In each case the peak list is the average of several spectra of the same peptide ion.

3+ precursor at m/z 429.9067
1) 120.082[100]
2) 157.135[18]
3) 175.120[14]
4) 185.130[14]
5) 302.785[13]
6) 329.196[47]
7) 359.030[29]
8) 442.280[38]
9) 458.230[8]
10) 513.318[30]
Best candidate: LAASDLGFALGPR
Estimated probability: 99%
Mods: none | Elemental formula: C58H94N16O17 | Theoretical neutral mass: 1286.6983 Da | Explained intensity: 86% | Taxon: Escherichia coli | Order not fixed by the main ion series: L1-A2, A3-D5, L6-F8, G11-P12
Ion assignments:
y1 175.120
y3 329.196
y4 442.280
y5 513.318
b2 185.130
b5 458.230
a2 157.135
imm F 120.082

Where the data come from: The sample comes from Escherichia coli. The fragmentation method was HCD.